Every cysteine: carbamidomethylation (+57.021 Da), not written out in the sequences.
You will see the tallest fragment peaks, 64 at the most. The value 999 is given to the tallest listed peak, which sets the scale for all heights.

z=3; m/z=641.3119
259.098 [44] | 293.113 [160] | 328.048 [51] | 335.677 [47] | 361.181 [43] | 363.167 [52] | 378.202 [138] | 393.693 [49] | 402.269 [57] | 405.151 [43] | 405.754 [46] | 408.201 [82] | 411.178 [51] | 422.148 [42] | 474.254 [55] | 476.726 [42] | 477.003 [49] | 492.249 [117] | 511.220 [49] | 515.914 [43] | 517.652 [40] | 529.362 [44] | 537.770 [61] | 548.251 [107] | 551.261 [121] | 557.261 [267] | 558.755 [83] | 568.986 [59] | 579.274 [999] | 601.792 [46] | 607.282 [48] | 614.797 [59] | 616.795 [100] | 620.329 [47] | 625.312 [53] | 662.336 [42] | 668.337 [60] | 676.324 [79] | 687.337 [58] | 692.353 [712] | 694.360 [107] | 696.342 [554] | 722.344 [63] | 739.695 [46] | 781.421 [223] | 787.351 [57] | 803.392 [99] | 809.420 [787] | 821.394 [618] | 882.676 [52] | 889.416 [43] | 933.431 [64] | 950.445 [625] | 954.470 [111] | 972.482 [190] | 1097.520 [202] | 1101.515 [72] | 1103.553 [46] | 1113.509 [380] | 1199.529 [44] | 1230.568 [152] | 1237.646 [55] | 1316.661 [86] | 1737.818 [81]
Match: GKTDFFIYEELSNSGSK (99%)
Modified residues: none
Molecular formula: C86H128N20O30
Monoisotopic mass: 1920.9105 Da
Precursor mass error: +1.7 ppm
Intensity explained: 74%
Bonds covered: 9 of 16
Precursor neutral mass: 1920.914 Da
Peak assignments:
259.098 [44] "?" | 293.113 [160] "int. YE" | 328.048 [51] "?" | 335.677 [47] "?" | 361.181 [43] "?" | 363.167 [52] "?" | 378.202 [138] "y4" | 393.693 [49] "?" | 402.269 [57] "?" | 405.151 [43] "?" | 405.754 [46] "?" | 408.201 [82] "?" | 411.178 [51] "?" | 422.148 [42] "?" | 474.254 [55] "?" | 476.726 [42] "?" | 477.003 [49] "?" | 492.249 [117] "y5" | 511.220 [49] "int. TDFF" | 515.914 [43] "?" | 517.652 [40] "?" | 529.362 [44] "?" | 537.770 [61] "?" | 548.251 [107] "y10-H2O²⁺" | 551.261 [121] "b9²⁺" | 557.261 [267] "y10²⁺" | 558.755 [83] "?" | 568.986 [59] "?" | 579.274 [999] "y6" | 601.792 [46] "?" | 607.282 [48] "b10-NH3²⁺" | 614.797 [59] "?" | 616.795 [100] "?" | 620.329 [47] "?" | 625.312 [53] "?" | 662.336 [42] "?" | 668.337 [60] "a6" | 676.324 [79] "?" | 687.337 [58] "y12²⁺" | 692.353 [712] "y7" | 694.360 [107] "?" | 696.342 [554] "b6" | 722.344 [63] "?" | 739.695 [46] "?" | 781.421 [223] "a7" | 787.351 [57] "?" | 803.392 [99] "y8-H2O" | 809.420 [787] "b7" | 821.394 [618] "y8" | 882.676 [52] "?" | 889.416 [43] "?" | 933.431 [64] "y9-NH3" | 950.445 [625] "y9" | 954.470 [111] "b8-H2O" | 972.482 [190] "b8" | 1097.520 [202] "?" | 1101.515 [72] "b9" | 1103.553 [46] "?" | 1113.509 [380] "y10" | 1199.529 [44] "?" | 1230.568 [152] "b10" | 1237.646 [55] "?" | 1316.661 [86] "?" | 1737.818 [81] "?"

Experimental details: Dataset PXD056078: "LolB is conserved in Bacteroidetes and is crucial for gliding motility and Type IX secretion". Sampled organism(s): Flavobacterium johnsoniae. Digestion enzyme: trypsin. The experiment used timsTOF Pro as its mass spectrometer.